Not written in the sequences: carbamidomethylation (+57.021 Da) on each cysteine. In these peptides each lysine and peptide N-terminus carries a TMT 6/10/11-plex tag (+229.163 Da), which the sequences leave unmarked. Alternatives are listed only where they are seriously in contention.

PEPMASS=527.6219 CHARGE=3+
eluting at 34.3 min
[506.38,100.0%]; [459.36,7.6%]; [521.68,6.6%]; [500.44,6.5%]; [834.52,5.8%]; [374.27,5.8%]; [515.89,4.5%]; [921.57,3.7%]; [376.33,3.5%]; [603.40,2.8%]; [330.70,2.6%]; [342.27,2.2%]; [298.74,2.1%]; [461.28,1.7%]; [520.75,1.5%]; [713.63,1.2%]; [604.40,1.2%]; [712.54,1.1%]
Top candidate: VFQTESHM[Oxidation]K [99%]
Formula: C64[13C]8H115N15[15N]2O20S | Monoisotopic mass: 1579.8434 Da | Species: Homo sapiens | Precursor neutral mass: 1579.844 Da
Annotation: 376.33 is y(1), 330.70 is y(3)^2, 374.27 is y(4)^2, 834.52 is b(5), 921.57 is b(6), 603.40 is b(8)^2, 506.38 is y(2)-17

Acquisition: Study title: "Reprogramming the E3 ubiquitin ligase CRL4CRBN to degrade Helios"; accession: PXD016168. The sample analysed here came from Homo sapiens. Sample details: run type: fraction series; strain: Jurkat; material: cells; health: T-cell acute lymphoblastic leukemia cell line; time: 4 hours; tmt channels: vehicle (DMSO) x3, ALV1 1 µM, ALV2 1 µM; fraction: 19. Cleaved with trypsin. Spectra were recorded on Orbitrap Fusion Lumos using CID fragmentation. Expect fragment mass errors of up to 0.5 m/z.